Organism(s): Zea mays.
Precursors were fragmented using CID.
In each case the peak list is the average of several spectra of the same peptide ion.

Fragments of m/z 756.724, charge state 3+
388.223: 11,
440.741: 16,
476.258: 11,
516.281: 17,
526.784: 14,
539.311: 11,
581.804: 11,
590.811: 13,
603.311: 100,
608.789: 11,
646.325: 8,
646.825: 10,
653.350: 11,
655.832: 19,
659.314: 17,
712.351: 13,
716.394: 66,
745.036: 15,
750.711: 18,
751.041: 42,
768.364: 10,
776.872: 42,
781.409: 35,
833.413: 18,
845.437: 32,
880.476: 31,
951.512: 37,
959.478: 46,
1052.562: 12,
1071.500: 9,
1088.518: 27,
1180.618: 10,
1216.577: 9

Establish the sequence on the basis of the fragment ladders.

Given a precursor m/z of 756.724 and a charge of 3+, the neutral mass equals 2267.150 Da.

Starting from water plus a proton (19.018), the y series reads from the C-terminus:
y? 388.223: +369.205 = residues not identified by this step
y? 516.281: +128.058 = Q
y? 603.311: +87.030 = S
y? 716.394: +113.083 = L/I
y? 845.437: +129.043 = E
y? 959.478: +114.041 = N
y? 1088.518: +129.040 = E
y? 1216.577: +128.059 = Q
Mass difference, last y ion to MH+: 1051.58 = residues not identified by this step

The b ladder begins at 1.007 (a proton) and is read from the N-terminus:
b? 539.311: +538.304 = residues not identified by this step
b? 653.350: +114.039 = N
b? 781.409: +128.059 = Q
b? 880.476: +99.067 = V
b? 951.512: +71.036 = A
b? 1052.562: +101.050 = T
b? 1180.618: +128.056 = Q

Combined: [gap 538.304]NQVATQENELSQ[gap 369.205]. These steps give only the mass of each gap. Leu and Ile weigh the same, so both are written L.

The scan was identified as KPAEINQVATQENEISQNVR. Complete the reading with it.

538.304 = KPAEI (calculated 538.311)
369.205 = NVR (calculated 369.212)
The whole peptide comes to 2267.151 Da, against 2267.150 measured.

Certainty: 0.99
Peaks accounted for:
| m/z | ion |
|---|---|
| 603.311 | y5 |
| 716.394 | y6 |
| 959.478 | y8 |
| 776.872 | b14(2+) |
| 751.041 | parent-NH3(3+) |
| 951.512 | b9 |
| 781.409 | b7 |
| 845.437 | y7 |
| 880.476 | b8 |
| 1088.518 | y9 |
| 833.413 | b15(2+) |
| 750.711 | parent-H2O(3+) |
| 659.314 | y11(2+) |
| 516.281 | y4 |
| 440.741 | b8(2+) |
| 526.784 | b10(2+) |
| 590.811 | b11(2+) |
| 712.351 | b13(2+) |
| 1052.562 | b10 |
| 476.258 | b9(2+) |
| 581.804 | b11-H2O(2+) |
| 539.311 | b5 |
| 388.223 | y3 |
| 608.789 | y10(2+) |
| 653.350 | b6 |
| 646.825 | b12-H2O(2+)+i |
| 768.364 | b14-NH3(2+) |
| 1180.618 | b11 |
| 1216.577 | y10 |
| 1071.500 | y9-NH3 |
| 646.325 | b12-H2O(2+) |